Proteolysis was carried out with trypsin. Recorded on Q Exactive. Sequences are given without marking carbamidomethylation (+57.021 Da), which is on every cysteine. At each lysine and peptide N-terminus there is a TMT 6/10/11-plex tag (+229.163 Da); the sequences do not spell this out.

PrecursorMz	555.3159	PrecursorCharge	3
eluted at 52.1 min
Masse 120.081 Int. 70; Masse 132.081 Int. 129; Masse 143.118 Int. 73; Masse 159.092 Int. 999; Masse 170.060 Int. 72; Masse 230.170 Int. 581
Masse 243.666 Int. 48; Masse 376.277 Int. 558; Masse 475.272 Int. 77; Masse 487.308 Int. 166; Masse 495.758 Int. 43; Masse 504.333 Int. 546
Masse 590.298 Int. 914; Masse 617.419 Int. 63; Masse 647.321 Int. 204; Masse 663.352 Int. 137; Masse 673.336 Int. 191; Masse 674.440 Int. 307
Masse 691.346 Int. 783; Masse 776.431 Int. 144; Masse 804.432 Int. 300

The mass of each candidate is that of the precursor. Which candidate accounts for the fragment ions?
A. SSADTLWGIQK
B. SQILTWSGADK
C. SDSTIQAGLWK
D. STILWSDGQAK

SSADTLWGIQK, listed as A. Matched ions (b and y): 9 for A, 1 for B, 1 for C and 1 for D.

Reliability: confident, 99%
Peak annotations: 159.09 (imm(W)), 590.30 (b4), 691.35 (b5), 230.17 (intact tag), 376.28 (y1), 504.33 (y2), 674.44 (y4), 804.43 (b6), 673.34 (b5-H2O), 487.31 (y6^2), 776.43 (a6), 663.35 (a5), 475.27 (b3), 617.42 (y3)